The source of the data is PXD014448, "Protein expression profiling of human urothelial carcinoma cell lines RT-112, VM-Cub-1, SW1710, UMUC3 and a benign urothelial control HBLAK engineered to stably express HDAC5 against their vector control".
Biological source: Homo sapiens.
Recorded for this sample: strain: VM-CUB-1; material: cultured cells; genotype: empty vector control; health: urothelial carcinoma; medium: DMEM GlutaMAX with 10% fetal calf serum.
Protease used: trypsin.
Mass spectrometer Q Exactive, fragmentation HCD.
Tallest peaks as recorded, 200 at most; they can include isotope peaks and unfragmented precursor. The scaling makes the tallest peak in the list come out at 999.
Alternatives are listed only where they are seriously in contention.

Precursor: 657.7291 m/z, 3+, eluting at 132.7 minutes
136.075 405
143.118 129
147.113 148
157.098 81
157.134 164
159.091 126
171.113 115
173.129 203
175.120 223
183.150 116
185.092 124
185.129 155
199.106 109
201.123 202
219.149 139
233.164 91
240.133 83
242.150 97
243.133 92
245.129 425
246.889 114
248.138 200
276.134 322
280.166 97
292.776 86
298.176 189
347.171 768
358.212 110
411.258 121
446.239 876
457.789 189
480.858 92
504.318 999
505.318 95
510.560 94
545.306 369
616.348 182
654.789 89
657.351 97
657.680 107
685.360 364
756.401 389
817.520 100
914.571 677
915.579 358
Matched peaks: 147.113 [y1]; 504.318 [y4]; 817.520 [y7]; 914.571 [y8]; 457.789 [y8^2+]; 276.134 [b2]; 347.171 [b3]; 446.239 [b4]; 545.306 [b5]; 616.348 [b6]; 685.360 [b7-H2O]; 756.401 [b8-H2O]; 248.138 [a2]; 143.118 [AV-CO internal]; 157.098 [PS-CO internal]; 157.134 [AL-CO internal]; 171.113 [AV internal]; 173.129 [SL-CO internal]; 185.092 [PS internal]; 185.129 [AL internal]; 201.123 [SL internal]; 242.150 [ALG internal]; 245.129 [PF internal]; 280.166 [IPS-H2O internal]; 298.176 [IPS internal]; 358.212 [LPF internal]; 411.258 [IPSL internal]; 505.318 [y4 isotope]; 915.579 [y8 isotope]
Proposed peptide: [Carbamidomethyl]-AFAVVASALGIPSLLPFLK
Posterior probability: 75%
Next best: other - 25%
Neutral mass: 1970.165 Da